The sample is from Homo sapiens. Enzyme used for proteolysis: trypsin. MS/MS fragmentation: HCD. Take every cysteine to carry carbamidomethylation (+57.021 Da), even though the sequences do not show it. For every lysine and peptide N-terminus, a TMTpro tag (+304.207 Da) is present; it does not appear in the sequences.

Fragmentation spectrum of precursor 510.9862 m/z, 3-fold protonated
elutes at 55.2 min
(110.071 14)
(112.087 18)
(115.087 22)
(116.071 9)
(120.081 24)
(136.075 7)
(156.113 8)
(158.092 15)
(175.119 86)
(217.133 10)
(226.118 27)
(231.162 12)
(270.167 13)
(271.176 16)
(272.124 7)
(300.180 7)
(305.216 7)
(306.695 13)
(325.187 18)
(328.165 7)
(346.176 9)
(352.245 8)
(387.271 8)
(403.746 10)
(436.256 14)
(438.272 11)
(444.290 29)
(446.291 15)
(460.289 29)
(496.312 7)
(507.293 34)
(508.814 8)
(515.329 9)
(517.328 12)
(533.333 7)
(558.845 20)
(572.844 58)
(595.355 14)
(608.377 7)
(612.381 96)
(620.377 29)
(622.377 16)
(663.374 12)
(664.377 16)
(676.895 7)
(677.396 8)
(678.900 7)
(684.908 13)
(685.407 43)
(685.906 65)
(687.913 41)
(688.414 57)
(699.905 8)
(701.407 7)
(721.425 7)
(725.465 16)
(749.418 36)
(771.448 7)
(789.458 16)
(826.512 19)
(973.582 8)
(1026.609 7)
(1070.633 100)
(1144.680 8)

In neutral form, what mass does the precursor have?
Neutral mass = 3 × (m/z − 1.00728) = 1529.937 Da.

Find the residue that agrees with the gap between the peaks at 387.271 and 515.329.
The peaks are 128.058 apart, matching glutamine (Q) with residue mass 128.059.

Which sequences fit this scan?
RPFTIPQVLR
Confidence: confident

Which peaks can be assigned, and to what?
112.087: R-17 immonium; 120.081: F immonium; 158.092: y1-17; 175.119: y1; 226.118: int. PQ; 231.162: b1^2; 271.176: y2-17; 305.216: whole tag; 306.695: y5^2; 325.187: int. PQV; 328.165: int. PFT-18; 346.176: int. PFT; 387.271: y3; 403.746: b4^2; 438.272: int. IPQV; 460.289: b5^2; 508.814: b6^2; 515.329: y4; 572.844: b7^2; 595.355: y5-17; 612.381: y5; 622.377: b8^2; 688.414: b3-17; 725.465: y6; 789.458: b4-17; 826.512: y7; 973.582: y8; 1070.633: y9; 1144.680: b7

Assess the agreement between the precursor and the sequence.
Since the calculated m/z is 510.9862, the error works out to +0.1 ppm.